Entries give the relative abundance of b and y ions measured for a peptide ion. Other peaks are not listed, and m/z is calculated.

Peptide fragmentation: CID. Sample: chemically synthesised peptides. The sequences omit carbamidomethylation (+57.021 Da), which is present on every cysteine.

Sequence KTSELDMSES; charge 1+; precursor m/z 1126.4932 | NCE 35
446.225, 40 "b4"
559.309, 120 "b5"
674.336, 450 "b6"
681.276, 20 "y6"
805.376, 440 "b7"
810.319, 20 "y7"
892.408, 310 "b8"
897.351, 30 "y8"
998.398, 40 "y9"
1021.451, 999 "b9"

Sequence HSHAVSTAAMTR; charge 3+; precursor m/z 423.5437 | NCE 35
175.119, 20 "y1"
181.582, 10 "b3^2"
204.107, 60 "y3^2"
217.101, 140 "b4^2"
225.098, 20 "b2"
239.626, 20 "y4^2"
266.635, 939 "b5^2"
275.144, 70 "y5^2"
276.167, 100 "y2"
310.151, 300 "b6^2"
325.668, 160 "y6^2"
360.675, 360 "b7^2"
362.157, 90 "b3"
369.184, 140 "y7^2"
396.193, 619 "b8^2"
407.207, 420 "y3"
431.712, 200 "b9^2"
433.194, 260 "b4"
454.237, 10 "y9^2"
478.244, 999 "y4"
497.232, 90 "b10^2"
532.263, 280 "b5"
547.756, 30 "b11^2"
549.281, 500 "y5"
566.282, 20 "y11^2"
619.295, 80 "b6"
650.329, 170 "y6"
720.342, 40 "b7"
737.361, 569 "y7"
791.379, 20 "b8"
836.429, 20 "y8"
862.417, 10 "b9"

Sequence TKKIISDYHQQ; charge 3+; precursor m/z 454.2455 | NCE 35
147.076, 125 "y1"
230.150, 166 "b2"
275.135, 166 "y2"
288.132, 42 "y4^2"
292.710, 250 "b5^2"
336.226, 83 "b6^2"
345.646, 83 "y5^2"
358.245, 125 "b3"
389.162, 291 "y6^2"
393.740, 458 "b7^2"
412.194, 250 "y3"
445.704, 999 "y7^2"
471.329, 166 "b4"
475.271, 42 "b8^2"
502.246, 83 "y8^2"
543.801, 833 "b9^2"
566.293, 958 "y9^2"
575.257, 624 "y4"
584.413, 166 "b5"
607.830, 916 "b10^2"
630.341, 333 "y10^2"
690.284, 291 "y5"
777.316, 416 "y6"
786.472, 42 "b7"

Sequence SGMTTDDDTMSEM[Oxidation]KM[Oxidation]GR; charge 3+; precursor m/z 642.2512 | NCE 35
276.101, 30 "b3"
377.149, 40 "b4"
478.197, 10 "b5"
551.738, 40 "y9^2"
593.224, 20 "b6"
609.252, 70 "y10^2"
666.765, 50 "y11^2"
724.279, 270 "y12^2"
774.802, 599 "y13^2"
825.326, 999 "y14^2"
890.846, 100 "y15^2"
919.357, 30 "y16^2"

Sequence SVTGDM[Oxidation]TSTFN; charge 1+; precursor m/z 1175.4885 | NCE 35
569.257, 24 "y5"
607.239, 49 "b6"
708.287, 97 "b7"
716.292, 110 "y6"
795.319, 85 "b8"
831.319, 37 "y7"
888.340, 97 "y8"
896.367, 146 "b9"
989.388, 999 "y9"
1043.435, 597 "b10"

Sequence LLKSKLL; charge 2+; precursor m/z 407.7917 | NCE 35
132.102, 70 "y1"
227.175, 210 "b2"
245.186, 80 "y2"
294.708, 220 "y5^2"
342.244, 240 "b6^2"
351.250, 340 "y6^2"
355.270, 30 "b3"
373.281, 30 "y3"
442.302, 40 "b4"
460.313, 240 "y4"
570.397, 200 "b5"
588.408, 999 "y5"
683.481, 180 "b6"
701.492, 140 "y6"